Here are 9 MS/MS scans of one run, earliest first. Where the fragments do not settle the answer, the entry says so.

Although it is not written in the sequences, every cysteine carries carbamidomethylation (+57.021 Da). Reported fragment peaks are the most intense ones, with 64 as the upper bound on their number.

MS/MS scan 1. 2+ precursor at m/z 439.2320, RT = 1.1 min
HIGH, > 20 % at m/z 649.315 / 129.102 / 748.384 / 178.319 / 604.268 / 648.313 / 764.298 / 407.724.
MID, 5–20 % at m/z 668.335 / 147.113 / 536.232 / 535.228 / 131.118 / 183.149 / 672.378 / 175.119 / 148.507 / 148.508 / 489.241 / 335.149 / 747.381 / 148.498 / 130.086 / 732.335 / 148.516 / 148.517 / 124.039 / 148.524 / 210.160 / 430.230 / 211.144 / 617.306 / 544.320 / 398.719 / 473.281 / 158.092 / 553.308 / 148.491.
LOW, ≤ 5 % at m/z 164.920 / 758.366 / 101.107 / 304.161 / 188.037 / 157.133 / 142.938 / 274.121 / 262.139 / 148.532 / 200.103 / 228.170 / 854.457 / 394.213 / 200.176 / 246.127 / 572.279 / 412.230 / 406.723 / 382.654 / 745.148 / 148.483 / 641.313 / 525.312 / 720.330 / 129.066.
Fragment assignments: no assignments
Best hit: unidentified

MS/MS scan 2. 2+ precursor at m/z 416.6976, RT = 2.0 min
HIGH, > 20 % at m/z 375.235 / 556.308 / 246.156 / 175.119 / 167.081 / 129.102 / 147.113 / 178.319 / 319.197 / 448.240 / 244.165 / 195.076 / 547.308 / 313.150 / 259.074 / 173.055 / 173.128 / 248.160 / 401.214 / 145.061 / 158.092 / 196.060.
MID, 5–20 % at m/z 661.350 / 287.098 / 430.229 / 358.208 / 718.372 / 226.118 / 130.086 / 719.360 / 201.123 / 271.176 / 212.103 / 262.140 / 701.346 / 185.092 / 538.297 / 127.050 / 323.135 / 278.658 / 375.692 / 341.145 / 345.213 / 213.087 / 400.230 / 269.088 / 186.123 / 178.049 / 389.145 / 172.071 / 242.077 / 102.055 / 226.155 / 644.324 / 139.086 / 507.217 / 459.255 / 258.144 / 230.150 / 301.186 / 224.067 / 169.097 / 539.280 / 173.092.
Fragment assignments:
- a1, 102.055
- y1-H2O, 129.102
- y1-NH3, 130.086
- y1, 147.113
- b2-CH4SO, 213.087
- y2-H2O, 226.155
- y2, 244.165
- b2-H2O, 259.074
- y5++, 278.658
- y3, 345.213
- y4, 459.255
- y5-H2O, 538.297
- y5-NH3, 539.280
- y5, 556.308
Best hit: EM[+15.9949]PNTPK, probability 95%
Modified residues: oxidation on M2
Molecular formula: C34H57N9O13S
Cleavages seen: 5 of 6
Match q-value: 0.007
Residues the ladder does not order: E1-M2

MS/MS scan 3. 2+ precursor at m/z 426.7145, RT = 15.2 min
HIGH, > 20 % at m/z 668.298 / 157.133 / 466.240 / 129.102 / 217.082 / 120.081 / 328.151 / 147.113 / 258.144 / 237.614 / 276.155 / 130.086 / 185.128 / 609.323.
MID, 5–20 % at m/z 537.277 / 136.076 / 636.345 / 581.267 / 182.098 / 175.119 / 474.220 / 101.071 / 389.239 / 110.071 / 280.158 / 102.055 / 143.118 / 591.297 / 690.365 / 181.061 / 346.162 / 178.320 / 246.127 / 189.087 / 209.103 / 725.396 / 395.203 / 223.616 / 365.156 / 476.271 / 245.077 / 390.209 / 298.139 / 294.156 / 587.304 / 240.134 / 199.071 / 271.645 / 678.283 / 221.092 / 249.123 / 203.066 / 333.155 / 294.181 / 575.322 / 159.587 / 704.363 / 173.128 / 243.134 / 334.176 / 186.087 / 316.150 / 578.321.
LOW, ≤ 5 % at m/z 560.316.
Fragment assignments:
- imm(Y), 136.076
- a2, 157.133
- y1, 175.119
- b2, 185.128
- internal-LSD-H2O, 298.139
- internal-LSD, 316.150
- y3, 395.203
- y4, 466.240
- y5, 581.267
- y6, 668.298
Best hit: ALSDAGYR, probability 85%; alternatively another sequence or form, probability 15%
Modified residues: none
Molecular formula: C36H57N11O13
Cleavages seen: 5 of 7
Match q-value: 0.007
Residues the ladder does not order: A1-L2, G6-Y7

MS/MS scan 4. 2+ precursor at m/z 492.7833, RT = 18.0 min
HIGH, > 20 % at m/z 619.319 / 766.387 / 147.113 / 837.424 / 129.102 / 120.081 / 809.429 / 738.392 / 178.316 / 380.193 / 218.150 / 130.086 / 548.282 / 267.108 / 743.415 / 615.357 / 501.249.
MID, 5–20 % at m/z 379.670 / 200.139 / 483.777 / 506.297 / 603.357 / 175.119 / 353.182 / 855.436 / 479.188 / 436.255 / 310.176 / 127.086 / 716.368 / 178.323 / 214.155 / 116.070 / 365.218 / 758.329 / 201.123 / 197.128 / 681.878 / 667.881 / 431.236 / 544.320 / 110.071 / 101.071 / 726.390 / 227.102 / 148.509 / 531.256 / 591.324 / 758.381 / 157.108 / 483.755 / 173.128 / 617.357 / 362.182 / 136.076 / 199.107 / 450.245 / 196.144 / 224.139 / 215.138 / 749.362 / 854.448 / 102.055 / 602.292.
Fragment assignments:
- a1, 101.071
- y1-H2O, 157.108
- y1, 175.119
- a2, 214.155
- b2-H2O, 224.139
- b3-NH3, 353.182
- y3, 431.236
- precursor-H2O++, 483.777
- y4, 544.320
- y5, 615.357
- y6-NH3, 726.390
- y6, 743.415
Best hit: QLQALQQR, probability 90%
Modified residues: none
Molecular formula: C41H73N15O13
Cleavages seen: 5 of 7
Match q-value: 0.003
Residues the ladder does not order: Q1-L2
Looks chimeric with: RYVEAFAK [z=2] - y1 147.113, y2 218.150, y3 365.218, y4 436.255, b4 548.282, b5 619.319, b6 766.387, b7 837.424

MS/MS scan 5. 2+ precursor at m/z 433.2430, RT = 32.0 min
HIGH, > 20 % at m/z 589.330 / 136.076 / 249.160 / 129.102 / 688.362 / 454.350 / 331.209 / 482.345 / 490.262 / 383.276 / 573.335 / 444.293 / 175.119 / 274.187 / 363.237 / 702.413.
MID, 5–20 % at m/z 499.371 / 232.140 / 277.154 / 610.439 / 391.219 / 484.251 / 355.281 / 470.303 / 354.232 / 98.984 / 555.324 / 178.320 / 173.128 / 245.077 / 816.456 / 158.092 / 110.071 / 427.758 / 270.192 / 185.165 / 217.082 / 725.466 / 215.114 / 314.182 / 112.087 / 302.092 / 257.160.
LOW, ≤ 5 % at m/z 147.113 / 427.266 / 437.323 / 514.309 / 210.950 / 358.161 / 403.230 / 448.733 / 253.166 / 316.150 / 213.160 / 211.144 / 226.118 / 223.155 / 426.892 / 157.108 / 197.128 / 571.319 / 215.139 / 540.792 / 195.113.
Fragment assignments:
- imm(R-NH3), 112.087
- imm(Y), 136.076
- y1-H2O, 157.108
- y1-NH3, 158.092
- y1, 175.119
- a2, 249.160
- y2-NH3, 257.160
- y2, 274.187
- b2, 277.154
- internal-VSE, 316.150
- y3, 403.230
- y4, 490.262
- y5-H2O, 571.319
- y5, 589.330
- y6, 702.413
Best hit: YLVSEVR, probability 95%
Modified residues: none
Molecular formula: C39H64N10O12
Cleavages seen: 6 of 6
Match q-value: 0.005
Residues the ladder does not order: none
Looks chimeric with: RLLVKDEIVGR [z=3] - y2 232.140, b2 270.192, y3 331.209, b3 383.276, y4 444.293, b4 482.345, y5 573.335, b5 610.439, y6 688.362, b6 725.466, y7 816.456

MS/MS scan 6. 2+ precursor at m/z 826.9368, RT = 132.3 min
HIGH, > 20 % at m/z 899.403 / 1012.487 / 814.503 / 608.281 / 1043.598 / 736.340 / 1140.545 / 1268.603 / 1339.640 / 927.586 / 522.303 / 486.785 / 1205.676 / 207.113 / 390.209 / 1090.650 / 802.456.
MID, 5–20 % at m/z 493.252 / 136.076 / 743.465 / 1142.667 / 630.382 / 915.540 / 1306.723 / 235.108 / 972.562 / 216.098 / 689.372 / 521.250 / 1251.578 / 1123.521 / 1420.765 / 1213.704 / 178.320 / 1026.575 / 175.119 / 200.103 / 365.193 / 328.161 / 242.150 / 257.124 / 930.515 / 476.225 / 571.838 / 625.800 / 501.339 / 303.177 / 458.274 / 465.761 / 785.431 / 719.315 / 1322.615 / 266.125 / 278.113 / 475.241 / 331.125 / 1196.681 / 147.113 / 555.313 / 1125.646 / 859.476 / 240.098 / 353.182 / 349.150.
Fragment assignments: no assignments
Best hit: not identified
A peptide near this m/z would explain some peaks: QVHQPVILGAVAQQLYQAM[+15.9949]SQR [z=3] - y1 175.119, y2 303.177, b3 365.193, y3 390.209, b4 493.252, y5 608.281, b6 689.372, y6 736.340, b7 802.456, y7 899.403, b8 915.540, b9 972.562, y8 1012.487, b10 1043.598, y9 1140.545, b11 1142.667, b12 1213.704, y10 1268.603, y11 1339.640

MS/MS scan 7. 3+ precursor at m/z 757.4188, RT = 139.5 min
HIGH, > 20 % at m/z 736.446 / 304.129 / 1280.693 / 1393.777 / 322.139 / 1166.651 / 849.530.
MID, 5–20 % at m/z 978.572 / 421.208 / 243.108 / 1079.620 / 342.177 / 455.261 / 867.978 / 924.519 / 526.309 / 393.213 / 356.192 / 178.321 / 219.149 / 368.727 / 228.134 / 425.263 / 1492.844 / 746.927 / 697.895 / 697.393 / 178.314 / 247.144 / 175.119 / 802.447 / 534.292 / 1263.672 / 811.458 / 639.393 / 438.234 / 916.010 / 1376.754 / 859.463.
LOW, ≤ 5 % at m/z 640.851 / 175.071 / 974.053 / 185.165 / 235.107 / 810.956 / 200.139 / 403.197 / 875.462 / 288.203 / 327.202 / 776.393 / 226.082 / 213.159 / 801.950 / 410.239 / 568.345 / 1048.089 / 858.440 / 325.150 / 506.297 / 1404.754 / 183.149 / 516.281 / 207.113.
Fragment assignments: no assignments
Best hit: unassigned
A peptide near this m/z would explain some peaks: SSFVLNQVLNSTELPLTHLR [z=3] - b2 175.071, y1 175.119, y2 288.203, b3 322.139, b4 421.208, y3 425.263, y4 526.309, b5 534.292, y5 639.393, y6 736.446, b7 776.393, y7 849.530, b8 875.462, y8 978.572, y9 1079.620, y10 1166.651, y11 1280.693, y12 1393.777, y13 1492.844

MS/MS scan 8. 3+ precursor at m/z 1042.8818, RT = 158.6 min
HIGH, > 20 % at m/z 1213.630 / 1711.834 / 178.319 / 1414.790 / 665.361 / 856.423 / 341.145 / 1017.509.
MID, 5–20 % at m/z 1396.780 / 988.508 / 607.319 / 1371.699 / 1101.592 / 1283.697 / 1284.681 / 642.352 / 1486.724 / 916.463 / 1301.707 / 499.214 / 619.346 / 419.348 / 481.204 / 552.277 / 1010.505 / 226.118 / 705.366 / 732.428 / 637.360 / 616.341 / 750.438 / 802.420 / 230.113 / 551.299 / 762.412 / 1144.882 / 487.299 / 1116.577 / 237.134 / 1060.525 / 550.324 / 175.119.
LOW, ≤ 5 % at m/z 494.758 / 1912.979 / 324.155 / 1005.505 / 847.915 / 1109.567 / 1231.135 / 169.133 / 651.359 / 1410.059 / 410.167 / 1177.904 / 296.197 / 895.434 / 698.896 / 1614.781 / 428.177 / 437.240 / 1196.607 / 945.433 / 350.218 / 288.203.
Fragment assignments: no assignments
Best hit: no confident match

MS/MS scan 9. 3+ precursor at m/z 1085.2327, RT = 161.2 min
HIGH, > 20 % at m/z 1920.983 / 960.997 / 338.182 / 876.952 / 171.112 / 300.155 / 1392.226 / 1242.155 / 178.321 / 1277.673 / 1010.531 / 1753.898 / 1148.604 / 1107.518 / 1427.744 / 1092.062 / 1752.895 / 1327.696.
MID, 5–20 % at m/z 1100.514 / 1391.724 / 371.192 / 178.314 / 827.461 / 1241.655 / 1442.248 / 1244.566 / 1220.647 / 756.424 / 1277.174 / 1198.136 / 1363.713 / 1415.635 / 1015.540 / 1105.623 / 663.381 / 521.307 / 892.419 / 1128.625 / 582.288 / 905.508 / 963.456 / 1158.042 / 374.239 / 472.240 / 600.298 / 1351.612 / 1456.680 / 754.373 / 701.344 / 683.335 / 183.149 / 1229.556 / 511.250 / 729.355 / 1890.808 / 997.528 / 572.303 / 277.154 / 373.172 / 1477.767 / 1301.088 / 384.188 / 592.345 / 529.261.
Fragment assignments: no assignments
Best hit: unknown

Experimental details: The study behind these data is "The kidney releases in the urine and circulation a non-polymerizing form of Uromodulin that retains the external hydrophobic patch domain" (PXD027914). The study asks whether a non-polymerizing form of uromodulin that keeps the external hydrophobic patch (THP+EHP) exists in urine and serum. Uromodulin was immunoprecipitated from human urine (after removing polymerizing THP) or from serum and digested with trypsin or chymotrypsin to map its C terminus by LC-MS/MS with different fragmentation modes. Experimental condition: organism: Homo sapiens; method: Orbitrap Fusion Lumos, trypsin digest, EThcD. Digested with trypsin. The peptide ions were fragmented by HCD.